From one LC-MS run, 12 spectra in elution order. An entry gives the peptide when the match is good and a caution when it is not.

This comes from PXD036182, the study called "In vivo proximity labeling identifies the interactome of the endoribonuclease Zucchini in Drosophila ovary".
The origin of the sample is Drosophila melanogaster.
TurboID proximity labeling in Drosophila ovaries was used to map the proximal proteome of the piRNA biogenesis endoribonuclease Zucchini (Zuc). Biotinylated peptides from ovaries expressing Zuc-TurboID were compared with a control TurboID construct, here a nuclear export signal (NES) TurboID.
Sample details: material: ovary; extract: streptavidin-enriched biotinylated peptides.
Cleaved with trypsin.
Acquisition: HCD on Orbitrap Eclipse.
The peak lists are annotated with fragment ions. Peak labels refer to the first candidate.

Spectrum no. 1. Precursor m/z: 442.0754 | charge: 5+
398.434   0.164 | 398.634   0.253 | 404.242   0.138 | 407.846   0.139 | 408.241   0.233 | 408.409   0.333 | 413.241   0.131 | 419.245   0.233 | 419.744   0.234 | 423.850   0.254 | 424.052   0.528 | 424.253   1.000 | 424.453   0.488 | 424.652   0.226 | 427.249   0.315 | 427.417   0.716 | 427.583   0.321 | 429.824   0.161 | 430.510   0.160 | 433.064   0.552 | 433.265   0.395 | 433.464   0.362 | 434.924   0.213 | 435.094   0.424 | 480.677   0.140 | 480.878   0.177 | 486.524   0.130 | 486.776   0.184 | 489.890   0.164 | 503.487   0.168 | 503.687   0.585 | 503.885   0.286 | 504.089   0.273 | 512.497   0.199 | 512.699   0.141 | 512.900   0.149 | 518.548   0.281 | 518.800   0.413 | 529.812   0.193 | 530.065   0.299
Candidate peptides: none found

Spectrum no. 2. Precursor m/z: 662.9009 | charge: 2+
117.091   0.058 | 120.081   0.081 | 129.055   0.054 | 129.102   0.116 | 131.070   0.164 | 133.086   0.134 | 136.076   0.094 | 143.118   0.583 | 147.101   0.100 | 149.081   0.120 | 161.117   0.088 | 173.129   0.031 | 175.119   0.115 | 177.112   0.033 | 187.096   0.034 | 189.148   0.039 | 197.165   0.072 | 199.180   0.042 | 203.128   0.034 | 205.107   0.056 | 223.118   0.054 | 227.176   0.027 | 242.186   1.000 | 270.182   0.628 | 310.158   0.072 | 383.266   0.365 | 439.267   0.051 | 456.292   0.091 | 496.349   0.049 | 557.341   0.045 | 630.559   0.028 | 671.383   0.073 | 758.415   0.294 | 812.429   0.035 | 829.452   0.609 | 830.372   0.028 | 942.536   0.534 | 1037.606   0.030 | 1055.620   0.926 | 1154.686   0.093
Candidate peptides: no confident match

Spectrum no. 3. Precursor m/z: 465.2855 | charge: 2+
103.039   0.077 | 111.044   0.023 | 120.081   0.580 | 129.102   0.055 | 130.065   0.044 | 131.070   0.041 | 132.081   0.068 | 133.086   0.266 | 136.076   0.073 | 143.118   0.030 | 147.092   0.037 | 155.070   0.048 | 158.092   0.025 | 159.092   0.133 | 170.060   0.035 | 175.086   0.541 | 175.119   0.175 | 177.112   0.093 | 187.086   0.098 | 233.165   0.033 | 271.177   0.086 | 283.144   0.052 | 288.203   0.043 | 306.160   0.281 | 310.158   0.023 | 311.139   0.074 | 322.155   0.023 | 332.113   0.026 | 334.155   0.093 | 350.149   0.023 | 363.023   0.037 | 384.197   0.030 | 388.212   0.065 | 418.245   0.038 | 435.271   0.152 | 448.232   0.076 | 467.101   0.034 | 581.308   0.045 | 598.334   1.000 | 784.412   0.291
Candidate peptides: no peptide assigned

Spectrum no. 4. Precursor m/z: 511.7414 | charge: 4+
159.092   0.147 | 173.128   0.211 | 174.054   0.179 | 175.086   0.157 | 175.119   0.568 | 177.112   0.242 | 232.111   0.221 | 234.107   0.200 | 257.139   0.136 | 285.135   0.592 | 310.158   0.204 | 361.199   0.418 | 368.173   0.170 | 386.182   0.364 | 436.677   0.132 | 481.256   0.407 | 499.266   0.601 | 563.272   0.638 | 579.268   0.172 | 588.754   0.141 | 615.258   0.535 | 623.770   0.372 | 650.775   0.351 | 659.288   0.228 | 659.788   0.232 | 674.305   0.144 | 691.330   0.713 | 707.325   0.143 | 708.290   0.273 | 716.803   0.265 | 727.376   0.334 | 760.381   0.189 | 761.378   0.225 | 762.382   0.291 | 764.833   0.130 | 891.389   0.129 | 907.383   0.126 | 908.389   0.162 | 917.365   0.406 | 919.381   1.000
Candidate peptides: not identified

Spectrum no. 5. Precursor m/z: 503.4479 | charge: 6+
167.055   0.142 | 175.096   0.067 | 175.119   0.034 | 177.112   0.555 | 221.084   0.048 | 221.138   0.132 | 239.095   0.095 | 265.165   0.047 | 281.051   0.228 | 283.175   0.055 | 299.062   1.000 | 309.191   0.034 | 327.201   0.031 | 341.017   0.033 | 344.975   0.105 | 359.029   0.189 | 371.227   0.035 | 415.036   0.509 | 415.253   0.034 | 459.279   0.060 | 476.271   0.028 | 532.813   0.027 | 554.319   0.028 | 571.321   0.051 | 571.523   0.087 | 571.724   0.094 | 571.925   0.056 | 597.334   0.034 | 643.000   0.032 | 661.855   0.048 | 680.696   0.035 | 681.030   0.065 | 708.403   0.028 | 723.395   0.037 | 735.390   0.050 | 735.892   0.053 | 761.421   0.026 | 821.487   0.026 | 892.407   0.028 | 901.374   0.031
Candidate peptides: unknown

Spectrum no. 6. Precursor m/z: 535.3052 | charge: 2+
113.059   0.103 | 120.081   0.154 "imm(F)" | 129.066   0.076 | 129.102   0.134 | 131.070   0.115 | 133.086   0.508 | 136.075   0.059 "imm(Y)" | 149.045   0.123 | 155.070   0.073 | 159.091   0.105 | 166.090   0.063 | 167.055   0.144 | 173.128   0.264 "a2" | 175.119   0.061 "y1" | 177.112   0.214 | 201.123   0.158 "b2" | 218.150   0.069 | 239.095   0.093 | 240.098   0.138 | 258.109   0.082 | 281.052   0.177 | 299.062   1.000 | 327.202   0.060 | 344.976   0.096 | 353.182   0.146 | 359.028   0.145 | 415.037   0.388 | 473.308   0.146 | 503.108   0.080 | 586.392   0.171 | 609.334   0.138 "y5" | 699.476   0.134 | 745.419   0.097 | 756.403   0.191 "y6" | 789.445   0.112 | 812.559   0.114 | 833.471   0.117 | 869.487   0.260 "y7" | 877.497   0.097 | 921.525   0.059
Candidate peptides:
* SILFTGIYR (medium, 80%)
* something else (very low, 20%)

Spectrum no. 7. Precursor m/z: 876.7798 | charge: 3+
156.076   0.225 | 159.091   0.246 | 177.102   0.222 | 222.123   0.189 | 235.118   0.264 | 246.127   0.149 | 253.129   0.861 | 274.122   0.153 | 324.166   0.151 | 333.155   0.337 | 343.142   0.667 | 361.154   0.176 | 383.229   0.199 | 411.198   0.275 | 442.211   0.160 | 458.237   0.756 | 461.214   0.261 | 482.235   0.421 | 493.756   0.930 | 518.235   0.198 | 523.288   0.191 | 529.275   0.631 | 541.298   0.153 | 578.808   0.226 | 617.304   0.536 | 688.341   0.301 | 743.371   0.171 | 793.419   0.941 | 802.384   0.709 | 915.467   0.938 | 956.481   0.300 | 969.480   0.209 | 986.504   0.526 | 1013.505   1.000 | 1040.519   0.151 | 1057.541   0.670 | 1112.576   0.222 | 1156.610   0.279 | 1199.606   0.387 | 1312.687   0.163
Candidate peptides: not identified

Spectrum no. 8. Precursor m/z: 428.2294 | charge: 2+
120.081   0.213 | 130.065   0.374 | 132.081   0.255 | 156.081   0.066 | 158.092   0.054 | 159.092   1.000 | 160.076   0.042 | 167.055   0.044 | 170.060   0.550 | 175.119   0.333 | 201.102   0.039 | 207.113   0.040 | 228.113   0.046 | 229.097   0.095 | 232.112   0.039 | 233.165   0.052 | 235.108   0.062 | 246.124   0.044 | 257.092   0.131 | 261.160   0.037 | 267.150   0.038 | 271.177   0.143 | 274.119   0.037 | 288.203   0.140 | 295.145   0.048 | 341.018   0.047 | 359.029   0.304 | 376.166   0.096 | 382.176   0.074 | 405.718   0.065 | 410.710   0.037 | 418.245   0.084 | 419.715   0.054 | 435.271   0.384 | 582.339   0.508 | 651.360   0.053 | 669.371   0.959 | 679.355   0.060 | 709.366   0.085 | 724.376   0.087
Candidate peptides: unidentified

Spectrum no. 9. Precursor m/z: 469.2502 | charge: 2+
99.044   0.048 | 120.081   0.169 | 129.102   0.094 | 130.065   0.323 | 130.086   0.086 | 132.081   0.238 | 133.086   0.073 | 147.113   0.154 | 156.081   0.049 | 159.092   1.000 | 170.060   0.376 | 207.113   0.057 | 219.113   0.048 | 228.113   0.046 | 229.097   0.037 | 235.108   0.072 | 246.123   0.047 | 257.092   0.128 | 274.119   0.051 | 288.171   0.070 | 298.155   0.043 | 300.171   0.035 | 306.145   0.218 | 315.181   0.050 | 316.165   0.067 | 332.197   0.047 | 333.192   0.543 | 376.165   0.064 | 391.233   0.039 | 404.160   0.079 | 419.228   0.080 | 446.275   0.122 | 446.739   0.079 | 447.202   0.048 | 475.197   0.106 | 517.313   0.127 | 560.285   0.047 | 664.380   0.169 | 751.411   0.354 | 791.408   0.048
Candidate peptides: unassigned

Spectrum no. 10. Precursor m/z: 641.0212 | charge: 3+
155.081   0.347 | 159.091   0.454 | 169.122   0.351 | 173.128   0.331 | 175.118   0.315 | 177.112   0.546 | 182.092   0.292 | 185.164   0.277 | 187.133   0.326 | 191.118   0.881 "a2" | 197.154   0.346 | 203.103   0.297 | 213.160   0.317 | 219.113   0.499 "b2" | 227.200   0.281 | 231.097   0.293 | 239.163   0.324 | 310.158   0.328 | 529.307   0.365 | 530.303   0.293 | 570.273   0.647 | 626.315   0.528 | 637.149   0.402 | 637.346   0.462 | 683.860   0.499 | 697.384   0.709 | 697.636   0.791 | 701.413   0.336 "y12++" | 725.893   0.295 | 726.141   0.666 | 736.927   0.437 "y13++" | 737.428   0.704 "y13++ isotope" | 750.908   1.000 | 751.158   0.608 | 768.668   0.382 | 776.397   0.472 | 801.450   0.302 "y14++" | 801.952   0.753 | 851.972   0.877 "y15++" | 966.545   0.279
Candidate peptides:
* FATEAAITILRIDDMIK (fairly high, 90%)
Elemental formula: C86H145N21O26S
Taxon: Drosophila melanogaster
Stretches of unproven order: F1-A2, A6-K17

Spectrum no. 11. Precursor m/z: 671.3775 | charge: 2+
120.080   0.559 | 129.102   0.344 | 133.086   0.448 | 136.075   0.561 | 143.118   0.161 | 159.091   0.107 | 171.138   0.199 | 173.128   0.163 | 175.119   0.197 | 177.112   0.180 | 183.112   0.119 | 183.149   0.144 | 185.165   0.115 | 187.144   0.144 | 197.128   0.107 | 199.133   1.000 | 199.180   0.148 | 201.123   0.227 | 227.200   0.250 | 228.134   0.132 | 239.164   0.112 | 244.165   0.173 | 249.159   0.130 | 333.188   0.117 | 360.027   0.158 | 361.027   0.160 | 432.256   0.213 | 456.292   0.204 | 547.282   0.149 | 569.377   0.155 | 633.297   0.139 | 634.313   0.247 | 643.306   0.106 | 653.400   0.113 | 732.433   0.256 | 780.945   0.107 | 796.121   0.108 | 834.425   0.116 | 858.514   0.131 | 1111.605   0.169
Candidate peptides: no confident match

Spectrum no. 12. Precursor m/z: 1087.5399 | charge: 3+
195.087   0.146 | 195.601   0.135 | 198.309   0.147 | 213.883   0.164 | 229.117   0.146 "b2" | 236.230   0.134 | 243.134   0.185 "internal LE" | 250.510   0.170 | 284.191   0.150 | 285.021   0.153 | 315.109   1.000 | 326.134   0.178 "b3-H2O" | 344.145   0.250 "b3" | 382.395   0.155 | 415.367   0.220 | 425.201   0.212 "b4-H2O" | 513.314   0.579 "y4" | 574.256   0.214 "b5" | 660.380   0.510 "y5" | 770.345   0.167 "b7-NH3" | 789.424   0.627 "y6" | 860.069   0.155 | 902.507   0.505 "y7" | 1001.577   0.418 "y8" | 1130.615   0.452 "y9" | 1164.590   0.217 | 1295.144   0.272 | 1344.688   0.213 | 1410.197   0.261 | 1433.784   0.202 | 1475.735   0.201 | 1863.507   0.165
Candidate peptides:
* EVDVMVNFASMRSAYESTLEVLEFPQIR (fairly high, 90%)
Elemental formula: C144H226N36O46S2
Stretches of unproven order: E1-V2, V4-M5, V6-L19, P25-R28